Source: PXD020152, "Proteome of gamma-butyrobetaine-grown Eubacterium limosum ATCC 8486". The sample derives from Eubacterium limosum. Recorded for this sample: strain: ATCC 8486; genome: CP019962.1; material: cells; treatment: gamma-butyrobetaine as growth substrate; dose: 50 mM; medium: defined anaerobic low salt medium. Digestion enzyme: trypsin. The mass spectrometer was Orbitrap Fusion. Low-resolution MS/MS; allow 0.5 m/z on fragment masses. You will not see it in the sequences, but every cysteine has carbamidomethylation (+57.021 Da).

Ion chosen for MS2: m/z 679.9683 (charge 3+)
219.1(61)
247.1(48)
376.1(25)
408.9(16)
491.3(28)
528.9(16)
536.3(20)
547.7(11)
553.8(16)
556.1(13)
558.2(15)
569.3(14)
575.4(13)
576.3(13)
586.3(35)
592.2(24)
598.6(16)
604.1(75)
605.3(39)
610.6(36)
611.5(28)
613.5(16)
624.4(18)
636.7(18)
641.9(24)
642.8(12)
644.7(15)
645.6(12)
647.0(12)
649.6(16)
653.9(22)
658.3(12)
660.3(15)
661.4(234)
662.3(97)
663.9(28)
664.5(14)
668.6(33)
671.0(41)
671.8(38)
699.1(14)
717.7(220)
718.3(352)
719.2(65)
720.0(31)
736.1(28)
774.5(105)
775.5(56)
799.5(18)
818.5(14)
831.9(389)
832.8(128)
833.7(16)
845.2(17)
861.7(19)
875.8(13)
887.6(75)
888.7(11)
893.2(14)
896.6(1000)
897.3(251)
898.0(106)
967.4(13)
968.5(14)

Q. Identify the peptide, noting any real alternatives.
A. DMEDIITYIEEMEHGGR (0.99)

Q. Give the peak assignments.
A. 219.1 = a2 | 247.1 = b2 | 376.1 = b3 | 586.3 = b5-H2O | 641.9 = y16+++ | 661.4 = y11++ | 718.3 = y12++ | 774.5 = y13++ | 831.9 = y14++ | 887.6 = y15-H2O++ | 896.6 = y15++

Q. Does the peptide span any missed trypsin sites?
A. None.

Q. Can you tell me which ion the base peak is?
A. The peak at m/z 896.6 belongs to y15++, i.e. the last 15 residues (EDIITYIEEMEHGGR), charge 2+.

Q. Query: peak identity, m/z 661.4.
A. The ion y11++ accounts for m/z 661.4: the last 11 residues (TYIEEMEHGGR), charge 2+.